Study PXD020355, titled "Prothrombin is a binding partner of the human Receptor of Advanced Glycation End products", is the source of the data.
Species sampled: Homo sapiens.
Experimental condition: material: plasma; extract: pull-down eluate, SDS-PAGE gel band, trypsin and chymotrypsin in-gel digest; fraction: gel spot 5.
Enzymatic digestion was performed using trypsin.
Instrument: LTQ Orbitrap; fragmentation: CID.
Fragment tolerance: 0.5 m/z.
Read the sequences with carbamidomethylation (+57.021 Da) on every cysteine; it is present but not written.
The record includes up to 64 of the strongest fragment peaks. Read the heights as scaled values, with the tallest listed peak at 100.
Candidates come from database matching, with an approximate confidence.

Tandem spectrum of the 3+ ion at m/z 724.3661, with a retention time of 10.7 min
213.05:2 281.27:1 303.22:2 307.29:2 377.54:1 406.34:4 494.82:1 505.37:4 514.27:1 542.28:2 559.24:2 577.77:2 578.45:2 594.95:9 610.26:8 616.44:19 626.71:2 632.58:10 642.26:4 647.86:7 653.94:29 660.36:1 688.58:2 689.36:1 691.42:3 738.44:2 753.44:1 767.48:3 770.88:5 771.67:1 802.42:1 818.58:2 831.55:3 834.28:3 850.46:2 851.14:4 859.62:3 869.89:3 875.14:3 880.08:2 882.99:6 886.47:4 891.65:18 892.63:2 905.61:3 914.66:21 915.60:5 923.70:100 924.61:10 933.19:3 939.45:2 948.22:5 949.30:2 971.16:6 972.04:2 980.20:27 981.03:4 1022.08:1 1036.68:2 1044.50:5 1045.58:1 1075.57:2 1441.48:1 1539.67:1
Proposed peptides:
1) VLLPSKDVM(ox)QGTDEHVVCK (near certain, 99%)
Modified residues: oxidation on M9 | Formula: C92H155N25O31S2 | Intensity explained: 62% | Bond coverage: 10 of 18 | Protein: Immunoglobulin heavy constant mu (IGHM, P01871) | Residues: 71-89 | Observed mass: 2170.076 Da
Fragment assignments: 923.70 y_16^2; 653.94 y_17^3; 980.20 y_17^2; 914.66 y_16-18^2; 616.44 y_16^3 or b_17-18^3; 610.26 y_16-18^3; 971.16 y_17-18^2; 1044.50 y_9; 642.26 y_5; 886.47 y_7; 406.34 y_3; 505.37 y_4; 933.19 b_17^2; 831.55 y_14^2; 767.48 y_13^2; 307.29 y_2; 1045.58 y_9+i